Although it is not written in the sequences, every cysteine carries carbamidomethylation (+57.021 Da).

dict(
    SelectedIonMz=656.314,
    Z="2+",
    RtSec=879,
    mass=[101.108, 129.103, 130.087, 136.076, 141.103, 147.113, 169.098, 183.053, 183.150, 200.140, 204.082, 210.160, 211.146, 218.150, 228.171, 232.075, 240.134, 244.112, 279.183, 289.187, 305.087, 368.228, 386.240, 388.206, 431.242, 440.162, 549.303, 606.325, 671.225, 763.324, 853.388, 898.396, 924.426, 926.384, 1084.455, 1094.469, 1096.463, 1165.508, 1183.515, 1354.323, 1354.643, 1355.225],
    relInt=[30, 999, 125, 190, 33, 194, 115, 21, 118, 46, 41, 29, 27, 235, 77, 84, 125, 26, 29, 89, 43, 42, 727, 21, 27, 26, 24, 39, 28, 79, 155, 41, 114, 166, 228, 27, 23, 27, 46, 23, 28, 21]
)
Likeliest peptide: KVCASCGYPAAK
Conf.: very strong, 99%
Alternatives: -
Modifications: only the fixed ones
Theoretical neutral mass: 1310.6111 Da
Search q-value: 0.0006
Protein match: Ribosomal protein L37 (SMACR_05410, A0A8S8ZMG4)
Taxon: Sordaria macrospora
Matched peaks: 147.11 (y1) | 218.15 (y2) | 289.19 (y3) | 386.24 (y4) | 549.30 (y5) | 606.33 (y6) | 853.39 (y8) | 924.43 (y9) | 1084.46 (y10) | 1183.52 (y11) | 228.17 (b2) | 388.21 (b3) | 763.32 (b7) | 926.38 (b8) | 1094.47 (b10) | 1165.51 (b11) | 129.10 (y1-H2O) | 130.09 (y1-NH3) | 200.14 (y2-H2O) | 368.23 (y4-H2O) | 210.16 (b2-H2O) | 211.15 (b2-NH3) | 101.11 (a1) | 898.40 (a8) | 141.10 (PA-CO internal) | 169.10 (PA internal) | 204.08 (CA-CO internal) | 232.08 (CA internal) | 240.13 (PAA internal) | 136.08 (imm. Y)

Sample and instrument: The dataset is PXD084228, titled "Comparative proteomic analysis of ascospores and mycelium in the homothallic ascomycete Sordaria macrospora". Organism(s): Sordaria macrospora. Conditions of this sample: genotype: wild type; medium: SWG medium. The peptides come from proteins digested with trypsin. The peptide ions were fragmented by HCD; the mass spectrometer was Q Exactive HF.